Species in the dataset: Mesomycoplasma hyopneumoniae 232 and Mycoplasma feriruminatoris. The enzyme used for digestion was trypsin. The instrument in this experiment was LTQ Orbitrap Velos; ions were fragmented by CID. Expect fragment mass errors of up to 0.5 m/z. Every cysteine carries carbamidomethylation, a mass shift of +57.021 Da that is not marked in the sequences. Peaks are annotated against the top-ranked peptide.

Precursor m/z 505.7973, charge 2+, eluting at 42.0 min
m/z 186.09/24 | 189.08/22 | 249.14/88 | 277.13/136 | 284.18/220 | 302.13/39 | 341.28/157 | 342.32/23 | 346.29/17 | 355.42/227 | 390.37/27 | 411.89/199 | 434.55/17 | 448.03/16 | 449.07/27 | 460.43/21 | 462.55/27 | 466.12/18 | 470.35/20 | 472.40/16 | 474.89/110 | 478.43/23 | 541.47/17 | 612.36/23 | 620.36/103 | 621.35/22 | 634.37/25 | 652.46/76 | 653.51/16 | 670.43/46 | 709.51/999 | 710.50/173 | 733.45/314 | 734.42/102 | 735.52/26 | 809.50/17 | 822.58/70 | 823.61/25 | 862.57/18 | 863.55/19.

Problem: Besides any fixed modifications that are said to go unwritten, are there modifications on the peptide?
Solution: No.

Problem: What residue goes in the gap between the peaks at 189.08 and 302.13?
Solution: Gap 113.05: leucine or isoleucine (L/I), residue mass 113.08.

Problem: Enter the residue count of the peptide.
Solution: 10 residues.

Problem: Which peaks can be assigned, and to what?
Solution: y3 341.28, y6 612.36, y7 709.51, y7(2+) 355.42, y8 822.58, y8(2+) 411.89, b2 189.08, b3 302.13, b5 470.35, b7 670.43, b3-H2O 284.18, b7-H2O 652.46, b7-H2O isotope 653.51, y7 isotope 710.50, y8 isotope 823.61

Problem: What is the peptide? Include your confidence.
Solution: TSIPASIPPK, very high, 99%

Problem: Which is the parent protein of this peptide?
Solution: Dihydrolipoamide acetyltransferase (aceF, Q600F2, Mesomycoplasma hyopneumoniae), residues 64 to 73.

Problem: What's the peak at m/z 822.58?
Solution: m/z 822.58: y8, the last 8 residues (IPASIPPK), charge 1+.

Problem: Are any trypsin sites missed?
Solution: No, none.

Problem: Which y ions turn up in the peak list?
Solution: y3, y6, y7 and y8.